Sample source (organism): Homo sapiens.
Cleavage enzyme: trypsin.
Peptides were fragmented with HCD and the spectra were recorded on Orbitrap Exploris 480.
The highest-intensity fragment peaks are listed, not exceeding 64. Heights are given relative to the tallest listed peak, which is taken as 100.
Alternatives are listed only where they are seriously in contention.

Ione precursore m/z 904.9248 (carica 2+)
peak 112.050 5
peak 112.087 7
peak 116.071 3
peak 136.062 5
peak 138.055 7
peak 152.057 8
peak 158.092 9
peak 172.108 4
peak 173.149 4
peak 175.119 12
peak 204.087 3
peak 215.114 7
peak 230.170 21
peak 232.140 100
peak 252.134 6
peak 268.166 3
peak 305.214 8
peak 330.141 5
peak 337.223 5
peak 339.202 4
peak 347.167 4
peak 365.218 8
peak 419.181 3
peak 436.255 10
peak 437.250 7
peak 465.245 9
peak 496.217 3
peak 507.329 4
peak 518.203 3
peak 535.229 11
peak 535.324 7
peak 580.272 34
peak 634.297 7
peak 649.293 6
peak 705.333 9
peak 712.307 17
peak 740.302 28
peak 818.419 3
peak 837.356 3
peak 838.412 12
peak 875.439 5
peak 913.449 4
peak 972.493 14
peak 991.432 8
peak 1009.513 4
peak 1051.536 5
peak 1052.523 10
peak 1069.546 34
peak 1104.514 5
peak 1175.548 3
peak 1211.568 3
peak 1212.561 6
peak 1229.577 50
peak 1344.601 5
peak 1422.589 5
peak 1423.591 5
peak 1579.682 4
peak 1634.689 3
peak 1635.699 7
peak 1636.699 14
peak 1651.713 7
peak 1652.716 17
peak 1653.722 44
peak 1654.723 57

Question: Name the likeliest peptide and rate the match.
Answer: [TMTpro]-C[Carbamidomethyl]DC[Carbamidomethyl]PPGLAVGMDGR
Reliability: 99%
Could also be: -

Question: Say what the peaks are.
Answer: {"232.140": "y2", "1229.577": "y12", "1069.546": "y11", "580.272": "b2", "740.302": "b3", "712.307": "a3", "972.493": "y10", "175.119": "y1", "535.229": "y5", "436.255": "internal PPGLA", "1052.523": "y11-NH3", "705.333": "y7", "158.092": "y1-NH3", "465.245": "b1", "991.432": "b6", "305.214": "intact tag", "365.218": "internal PPGL", "535.324": "internal PPGLAV", "437.250": "a1", "634.297": "y6", "112.087": "imm R-NH3", "215.114": "y2-NH3", "252.134": "internal PPG", "1344.601": "y13", "1104.514": "b7", "875.439": "y9", "330.141": "y3-NH3", "1051.536": "y11-H2O", "347.167": "y3", "339.202": "internal PGLA", "818.419": "y8", "518.203": "y5-NH3", "1175.548": "b8", "1211.568": "y12-H2O", "837.356": "b4", "268.166": "internal PGL"}

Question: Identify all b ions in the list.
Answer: b1, b2, b3, b4, b6, b7 and b8.

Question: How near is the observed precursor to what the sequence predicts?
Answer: Theoretical m/z 904.9243; mass error +0.6 ppm.

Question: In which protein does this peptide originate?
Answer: Fibrillin-2 (FBN2, P35556), residues 682 to 695.

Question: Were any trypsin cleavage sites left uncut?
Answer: None present.